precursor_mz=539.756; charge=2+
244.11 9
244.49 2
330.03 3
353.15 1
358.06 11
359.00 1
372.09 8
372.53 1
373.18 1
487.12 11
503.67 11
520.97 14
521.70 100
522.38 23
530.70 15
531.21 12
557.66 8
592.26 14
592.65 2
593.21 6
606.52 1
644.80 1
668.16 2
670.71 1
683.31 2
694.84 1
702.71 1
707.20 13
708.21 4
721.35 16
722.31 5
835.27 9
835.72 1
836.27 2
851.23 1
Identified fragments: 244.11: y2, 372.09: y3, 592.26: y5, 721.35: y6, 358.06: b3, 487.12: b4, 707.20: b6, 835.27: b7, 330.03: a3, 530.70: precursor-H2O^2+, 359.00: b3 iso1, 708.21: b6 iso1, 722.31: y6 iso1
Peptide call: (+42.01)-TDVEGYQPK [0.99]
Molecular formula: C47H71N11O18; Bond coverage: 4 of 8; Source protein: General transcription and DNA repair factor IIH helicase/translocase subunit XPB/SSL2 (SSL2, Q00578); Location: 2-10; Taxon: Saccharomyces cerevisiae

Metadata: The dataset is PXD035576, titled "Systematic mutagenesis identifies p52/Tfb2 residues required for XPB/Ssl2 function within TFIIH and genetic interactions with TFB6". The analysed material came from Saccharomyces cerevisiae. Sample conditions: material: Rad3-protein A immunoprecipitate (TFIIH) from whole-cell extract; medium: CSM minus leucine; extract: IgG pull-down, TEV elution, trypsin digest. Digested with trypsin. The spectra were recorded on Orbitrap Eclipse. Low-resolution MS/MS; allow 0.5 m/z on fragment masses.